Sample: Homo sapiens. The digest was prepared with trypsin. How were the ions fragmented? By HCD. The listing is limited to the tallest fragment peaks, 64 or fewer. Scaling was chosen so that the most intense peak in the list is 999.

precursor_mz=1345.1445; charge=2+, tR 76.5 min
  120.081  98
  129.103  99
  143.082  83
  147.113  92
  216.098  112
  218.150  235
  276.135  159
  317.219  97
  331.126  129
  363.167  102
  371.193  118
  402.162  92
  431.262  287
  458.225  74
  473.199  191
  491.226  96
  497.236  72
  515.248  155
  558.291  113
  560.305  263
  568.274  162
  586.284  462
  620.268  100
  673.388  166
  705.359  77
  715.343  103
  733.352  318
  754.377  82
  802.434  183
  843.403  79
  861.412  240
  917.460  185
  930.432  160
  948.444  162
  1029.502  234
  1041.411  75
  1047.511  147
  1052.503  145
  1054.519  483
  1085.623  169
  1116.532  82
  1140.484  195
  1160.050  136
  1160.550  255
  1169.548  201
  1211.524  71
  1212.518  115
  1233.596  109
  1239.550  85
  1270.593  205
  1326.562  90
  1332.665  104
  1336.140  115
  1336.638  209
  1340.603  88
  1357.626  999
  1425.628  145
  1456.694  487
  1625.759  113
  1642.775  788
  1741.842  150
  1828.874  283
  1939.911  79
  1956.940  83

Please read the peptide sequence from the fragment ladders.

The precursor appears at m/z 1345.1445 with charge 2+; its neutral mass is 2688.274 Da.

y-ion ladder, read starting at the C-terminus, from H2O plus a proton (19.018):
y1 147.113: +128.095 = K
y2 218.150: +71.037 = A
y3 317.219: +99.069 = V
y4 431.262: +114.043 = N
y5 560.305: +129.043 = E
y6 673.388: +113.083 = L/I
y7 802.434: +129.046 = E
y8 917.460: +115.026 = D
y9 1054.519: +137.059 = H
y10 1169.548: +115.029 = D
y11 1270.593: +101.045 = T
y12 1357.626: +87.033 = S
y13 1456.694: +99.068 = V
y14 1642.775: +186.081 = W
y15 1741.842: +99.067 = V
y16 1828.874: +87.032 = S
y17 1956.940: +128.066 = Q
MH+ minus the last y ion: 732.34 = residues not identified by this step

The b series goes from the N-terminus, and its starting value is a proton (1.007):
b2 143.082: +142.075 = maybe A + A
b4 371.193: +228.111 = possibly D + L/I, or E + V, or M + P (order not shown)
b5 458.225: +87.032 = S
b6 515.248: +57.023 = G
b7 586.284: +71.036 = A
b8 733.352: +147.068 = F
b9 861.412: +128.060 = Q
b10 948.444: +87.032 = S
b11 1047.511: +99.067 = V
b12 1233.596: +186.085 = W
b13 1332.665: +99.069 = V

Together the steps give [142.075][228.111]SGAFQSVWVSTDHDELENVAK, with each open stretch written as its mass. L = Leu or Ile.

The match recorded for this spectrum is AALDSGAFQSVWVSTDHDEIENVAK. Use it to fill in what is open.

142.075: AA, 142.074 by calculation
228.111: LD, 228.111 by calculation
Its calculated mass is 2688.267 Da, and the precursor gives 2688.274.

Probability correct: 99%
Peak annotations:
120.081: F immonium
129.103: y1-H2O
143.082: b2
147.113: y1
216.098: internal QS
218.150: y2
276.135: internal FQ
317.219: y3
331.126: internal DSGA
363.167: internal FQS
371.193: b4
431.262: y4
458.225: b5
497.236: b6-H2O
515.248: b6
558.291: a7
560.305: y5
568.274: b7-H2O
586.284: b7
673.388: y6
705.359: a8
715.343: b8-H2O
733.352: b8
802.434: y7
843.403: b9-H2O
861.412: b9
917.460: y8
930.432: b10-H2O
948.444: b10
1029.502: b11-H2O
1047.511: b11
1052.503: y18²⁺
1054.519: y9
1116.532: y20²⁺
1160.050: y21²⁺
1160.550: y21²⁺ 13C
1169.548: y10
1233.596: b12
1270.593: y11
1332.665: b13
1336.140: precursor-H2O²⁺
1336.638: precursor-NH3²⁺
1340.603: y12-NH3
1357.626: y12
1456.694: y13
1625.759: y14-NH3
1642.775: y14
1741.842: y15
1828.874: y16
1939.911: y17-NH3
1956.940: y17